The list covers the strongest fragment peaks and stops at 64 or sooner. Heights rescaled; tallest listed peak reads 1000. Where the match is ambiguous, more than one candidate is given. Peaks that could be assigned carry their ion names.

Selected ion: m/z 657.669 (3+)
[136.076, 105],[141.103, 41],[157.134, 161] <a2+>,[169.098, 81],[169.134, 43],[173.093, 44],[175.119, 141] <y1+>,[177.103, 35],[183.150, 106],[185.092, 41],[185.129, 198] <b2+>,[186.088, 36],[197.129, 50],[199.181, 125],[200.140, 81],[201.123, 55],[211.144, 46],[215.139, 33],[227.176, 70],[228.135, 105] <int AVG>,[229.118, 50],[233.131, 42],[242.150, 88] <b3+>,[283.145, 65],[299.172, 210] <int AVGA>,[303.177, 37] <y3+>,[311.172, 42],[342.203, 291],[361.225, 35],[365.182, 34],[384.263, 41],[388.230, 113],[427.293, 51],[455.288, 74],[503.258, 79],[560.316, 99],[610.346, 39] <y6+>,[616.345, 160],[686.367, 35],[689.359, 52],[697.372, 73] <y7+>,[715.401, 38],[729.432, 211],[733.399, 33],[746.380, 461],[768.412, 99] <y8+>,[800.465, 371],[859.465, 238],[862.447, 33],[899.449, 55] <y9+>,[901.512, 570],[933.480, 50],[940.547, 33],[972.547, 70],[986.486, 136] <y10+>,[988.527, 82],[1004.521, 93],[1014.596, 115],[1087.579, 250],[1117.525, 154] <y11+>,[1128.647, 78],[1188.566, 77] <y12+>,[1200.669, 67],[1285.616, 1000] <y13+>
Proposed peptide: IAGFSPIPAMSMASHAVGAR [almost certain]
Elemental formula: C86H139N25O24S2 | Bond coverage: 12 of 19 | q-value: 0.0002 | Precursor neutral mass: 1969.985 Da

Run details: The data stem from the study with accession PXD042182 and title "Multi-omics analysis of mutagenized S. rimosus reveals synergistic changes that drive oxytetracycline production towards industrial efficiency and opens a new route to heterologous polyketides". The sample derives from Streptomyces rimosus subsp. rimosus. Recorded for this sample: material: cells. Protein cleavage by trypsin. Acquisition was done on Q Exactive HF. Fragment peaks have been charge-reduced to 1+ wherever their charge could be determined.